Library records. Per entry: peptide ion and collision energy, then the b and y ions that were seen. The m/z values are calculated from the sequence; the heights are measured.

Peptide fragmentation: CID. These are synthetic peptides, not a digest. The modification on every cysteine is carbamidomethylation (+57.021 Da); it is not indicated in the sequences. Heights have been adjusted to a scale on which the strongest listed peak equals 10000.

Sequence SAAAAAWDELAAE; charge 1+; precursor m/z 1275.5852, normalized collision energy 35
443.225 [200] (b6), 629.304 [500] (b7), 744.331 [500] (b8), 833.368 [600] (y7), 873.374 [1200] (b9),
904.405 [200] (y8), 975.442 [300] (y9), 986.458 [5601] (b10), 1046.479 [300] (y10), 1057.495 [9502] (b11),
1117.516 [200] (y11), 1128.532 [10000] (b12)

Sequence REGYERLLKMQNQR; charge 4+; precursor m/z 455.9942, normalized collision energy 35
175.119 [1000] (y1), 253.622 [100] (b4++), 264.465 [900] (b6+++), 268.810 [300] (y6+++), 273.143 [200] (y4++),
286.151 [1300] (b2), 303.178 [1801] (y2), 338.663 [1899] (y5++), 339.854 [200] (b8+++), 343.172 [1100] (b3),
344.199 [300] (y8+++), 382.552 [700] (b9+++), 396.193 [10000] (b6++), 402.711 [1600] (y6++), 417.220 [6602] (y3),
426.233 [2600] (b10+++), 439.247 [1400] (y10+++), 459.253 [300] (y7++), 468.919 [600] (b11+++), 493.601 [100] (y11+++),
506.236 [2000] (b4), 506.933 [1801] (b12+++), 509.277 [8101] (b8++), 512.609 [1300] (y12+++), 515.795 [2500] (y8++),
545.279 [5698] (y4), 549.619 [7202] (b13+++), 555.623 [4299] (y13+++), 573.325 [9102] (b9++), 593.846 [300] (y9++),
635.278 [2100] (b5), 638.845 [1100] (b10++), 658.367 [100] (y10++), 676.320 [2400] (y5), 702.874 [800] (b11++),
759.896 [500] (b12++), 768.409 [1400] (y12++), 804.414 [400] (y6), 823.925 [200] (b13++), 832.930 [500] (y13++)

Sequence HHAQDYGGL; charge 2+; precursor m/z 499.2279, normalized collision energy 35
189.123 [1200] (y2), 237.614 [200] (b4++), 246.145 [1400] (y3), 275.125 [800] (b2), 346.162 [400] (b3),
376.659 [600] (b6++), 405.170 [2700] (b7++), 409.208 [1700] (y4), 433.681 [10000] (b8++), 474.221 [1600] (b4),
524.235 [900] (y5), 589.248 [1899] (b5), 652.294 [500] (y6), 723.331 [500] (y7), 752.311 [4099] (b6),
809.333 [2700] (b7), 866.354 [2400] (b8)

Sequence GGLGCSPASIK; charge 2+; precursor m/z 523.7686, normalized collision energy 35
228.134 [1200] (b3), 258.163 [100] (y5++), 260.197 [700] (y2), 285.156 [1400] (b4), 301.679 [400] (y6++),
347.229 [1000] (y3), 381.694 [200] (y7++), 410.205 [600] (y8++), 418.266 [300] (y4), 445.186 [2500] (b5),
466.747 [4399] (y9++), 495.258 [500] (y10++), 515.319 [10000] (y5), 532.218 [200] (b6), 602.351 [5400] (y6),
700.308 [700] (b8), 762.381 [4099] (y7), 787.340 [800] (b9), 819.403 [7900] (y8), 900.424 [1801] (b10)